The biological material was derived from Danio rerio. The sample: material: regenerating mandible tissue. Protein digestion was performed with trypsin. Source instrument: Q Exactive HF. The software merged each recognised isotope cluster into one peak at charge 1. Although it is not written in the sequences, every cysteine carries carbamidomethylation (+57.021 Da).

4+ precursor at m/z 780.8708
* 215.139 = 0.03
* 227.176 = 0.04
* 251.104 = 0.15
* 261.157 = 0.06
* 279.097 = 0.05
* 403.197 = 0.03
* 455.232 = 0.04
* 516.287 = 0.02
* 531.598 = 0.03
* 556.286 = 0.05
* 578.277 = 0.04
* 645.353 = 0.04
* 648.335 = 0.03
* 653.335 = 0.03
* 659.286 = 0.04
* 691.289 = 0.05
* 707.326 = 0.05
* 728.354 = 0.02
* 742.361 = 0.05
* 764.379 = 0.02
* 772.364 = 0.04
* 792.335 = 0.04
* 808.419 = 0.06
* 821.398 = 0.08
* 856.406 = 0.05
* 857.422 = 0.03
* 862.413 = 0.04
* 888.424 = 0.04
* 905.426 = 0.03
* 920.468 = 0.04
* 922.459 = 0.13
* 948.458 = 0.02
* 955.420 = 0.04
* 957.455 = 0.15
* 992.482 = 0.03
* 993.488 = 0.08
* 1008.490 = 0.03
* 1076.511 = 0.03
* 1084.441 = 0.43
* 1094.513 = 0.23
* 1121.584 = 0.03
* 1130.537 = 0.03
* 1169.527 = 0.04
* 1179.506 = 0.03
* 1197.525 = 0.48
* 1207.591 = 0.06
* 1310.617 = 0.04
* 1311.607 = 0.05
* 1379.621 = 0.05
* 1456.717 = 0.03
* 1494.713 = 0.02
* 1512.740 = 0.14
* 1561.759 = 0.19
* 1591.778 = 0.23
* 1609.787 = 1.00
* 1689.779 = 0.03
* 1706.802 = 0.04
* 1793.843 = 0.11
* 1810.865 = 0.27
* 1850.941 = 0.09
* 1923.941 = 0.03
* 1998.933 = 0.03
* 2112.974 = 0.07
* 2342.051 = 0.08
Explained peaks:
261.157,y3
455.232,y5
556.286,y6
742.361,y7
856.406,y8
957.455,y9
1094.513,y10
1207.591,y11
403.197,y11+++
728.354,y13++
1512.740,y14
1609.787,y15
862.413,y16++
1810.865,y17
1923.941,y18
279.097,b2
691.289,b6
792.335,b7
1084.441,b9
1197.525,b10
1310.617,b11
1076.511,y10-H2O
1494.713,y14-H2O
1591.778,y15-H2O
1706.802,y16-NH3
1793.843,y17-NH3
1179.506,b10-H2O
1379.621,b12-H2O
251.104,a2
1169.527,a10
227.176,internal-LL
Ranking:
1. DYFGAHTYELLSNPGTFIHTNWTGHGGK (firm)
Monoisotopic mass: 3119.4526 Da
Precursor mass error: +0.5 ppm
Share of listed intensity explained: 72%
Cleavages seen: 18 of 27
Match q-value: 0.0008
Protein match: 6-phosphogluconate dehydrogenase, decarboxylating (pgd, F1Q883)
Location: 476-503
Observed mass: 3119.454 Da